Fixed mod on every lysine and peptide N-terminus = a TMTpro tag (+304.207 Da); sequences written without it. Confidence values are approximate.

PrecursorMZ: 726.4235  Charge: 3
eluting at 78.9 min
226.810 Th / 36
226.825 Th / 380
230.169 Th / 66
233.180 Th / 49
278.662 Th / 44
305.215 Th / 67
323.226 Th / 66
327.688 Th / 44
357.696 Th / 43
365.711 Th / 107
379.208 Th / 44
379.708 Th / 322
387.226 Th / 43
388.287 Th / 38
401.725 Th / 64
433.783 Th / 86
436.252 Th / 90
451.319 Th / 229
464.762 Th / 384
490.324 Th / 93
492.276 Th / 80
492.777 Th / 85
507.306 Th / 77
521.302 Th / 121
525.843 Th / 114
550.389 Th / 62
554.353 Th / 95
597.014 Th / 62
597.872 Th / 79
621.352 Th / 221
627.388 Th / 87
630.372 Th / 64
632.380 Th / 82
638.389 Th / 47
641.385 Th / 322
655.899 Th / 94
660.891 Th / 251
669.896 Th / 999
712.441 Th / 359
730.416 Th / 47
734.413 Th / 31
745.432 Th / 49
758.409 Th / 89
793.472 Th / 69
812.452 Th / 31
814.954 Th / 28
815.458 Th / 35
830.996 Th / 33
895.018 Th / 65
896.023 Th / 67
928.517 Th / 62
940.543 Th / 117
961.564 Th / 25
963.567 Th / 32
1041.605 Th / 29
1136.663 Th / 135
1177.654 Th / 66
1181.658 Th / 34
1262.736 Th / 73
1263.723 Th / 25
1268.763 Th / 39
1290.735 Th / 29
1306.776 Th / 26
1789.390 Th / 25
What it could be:
- GGTTHIGLPVFNT[Formyl]VK: fairly high
Elemental formula: C87[13C]14H163N21[15N]4O27
Calculated mass: 2176.2501 Da
Intensity explained: 30%
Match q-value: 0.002
Protein match: Succinate--CoA ligase [ADP-forming] subunit alpha (sucD, Q6MGW0)
Organism: Bdellovibrio bacteriovorus
Residues the ladder does not order: G1-T4, P9-V10, N12-T13
Fragment matches: 451.32 [y1]; 550.39 [y2]; 793.47 [y4]; 940.54 [y5]; 1136.66 [y7]; 1306.78 [y9]; 621.35 [b4]; 758.41 [b5]; 379.71 [b5^2]; 436.25 [b6^2]; 928.52 [b7]; 464.76 [b7^2]; 1041.61 [b8]; 521.30 [b8^2]; 730.42 [a5]; 305.22 [tag ion]

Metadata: enzyme=trypsin. What were the spectra measured on? Orbitrap Fusion Lumos.